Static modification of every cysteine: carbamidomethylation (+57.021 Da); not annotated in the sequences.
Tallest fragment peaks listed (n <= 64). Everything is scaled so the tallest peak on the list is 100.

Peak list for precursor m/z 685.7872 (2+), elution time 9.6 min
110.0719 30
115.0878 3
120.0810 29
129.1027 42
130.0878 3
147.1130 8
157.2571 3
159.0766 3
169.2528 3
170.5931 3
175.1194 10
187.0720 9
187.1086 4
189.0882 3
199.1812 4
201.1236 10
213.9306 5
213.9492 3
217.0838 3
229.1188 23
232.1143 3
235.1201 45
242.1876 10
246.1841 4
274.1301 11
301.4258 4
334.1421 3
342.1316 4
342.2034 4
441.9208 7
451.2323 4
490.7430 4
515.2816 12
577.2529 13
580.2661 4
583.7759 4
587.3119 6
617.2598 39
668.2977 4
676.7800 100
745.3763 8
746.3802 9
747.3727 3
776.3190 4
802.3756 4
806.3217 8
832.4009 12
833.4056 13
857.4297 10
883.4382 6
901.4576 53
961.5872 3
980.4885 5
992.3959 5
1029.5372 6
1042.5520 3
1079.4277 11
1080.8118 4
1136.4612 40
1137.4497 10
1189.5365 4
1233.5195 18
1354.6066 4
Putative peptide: HPGSWNDANCGR, 99%
Modified residues: only the fixed ones | Calculated mass: 1369.5582 Da | Error: +1.2 ppm | Matched intensity: 47% | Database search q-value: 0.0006 | Protein match: C-type mannose receptor 2 isoform X1 (LOC100537272, A0AC58IBQ2) | Position in protein: 1632-1643 | Species: Danio rerio | Order not fixed by the main ion series: N6-D7, A8-G11
Annotation: p-H2O++ (676.7800), b2 (235.1201), y10 (1136.4612), y11++ (617.2598), H immonium (110.0719), y11 (1233.5195), y5 (577.2529), y9 (1079.4277), b3-H2O (274.1301), y1 (175.1194), internal DA (187.0720), y7 (806.3217), y8 (992.3959), b7-H2O (776.3190), internal DA-CO (159.0766)

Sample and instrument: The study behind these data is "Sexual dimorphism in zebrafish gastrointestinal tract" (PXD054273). The specimen is from Danio rerio. Experimental condition: material: gastrointestinal tract. The peptides come from proteins digested with trypsin. The instrument was Q Exactive HF, and the fragmentation method was HCD.